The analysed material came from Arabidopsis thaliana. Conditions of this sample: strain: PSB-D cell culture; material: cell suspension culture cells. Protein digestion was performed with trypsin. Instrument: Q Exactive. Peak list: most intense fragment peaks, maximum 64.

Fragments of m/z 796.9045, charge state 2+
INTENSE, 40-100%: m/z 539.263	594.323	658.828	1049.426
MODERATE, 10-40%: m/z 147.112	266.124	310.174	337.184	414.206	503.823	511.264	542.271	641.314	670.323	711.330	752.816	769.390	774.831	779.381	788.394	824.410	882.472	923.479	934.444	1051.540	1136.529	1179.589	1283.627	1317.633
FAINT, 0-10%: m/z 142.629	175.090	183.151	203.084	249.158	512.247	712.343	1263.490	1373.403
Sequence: YLHQQVISNEAYK (99%)
PTMs: none | Calculated mass: 1591.7995 Da | Mass error: -3.1 ppm | Backbone bonds with an ion: 8 of 12 | Observed mass: 1591.794 Da | Residues whose order the peaks leave open: Y1-L2, S8-A11
Annotated peaks:
mz,ion
147.112,y1
249.158,a2
266.124,internal HQ
310.174,y2
414.206,b3
542.271,b4
658.828,y11++
670.323,b5
711.330,y6
769.390,b6
788.394,p-NH3++
824.410,y7
882.472,b7
923.479,y8
1051.540,y9
1179.589,y10
1283.627,b11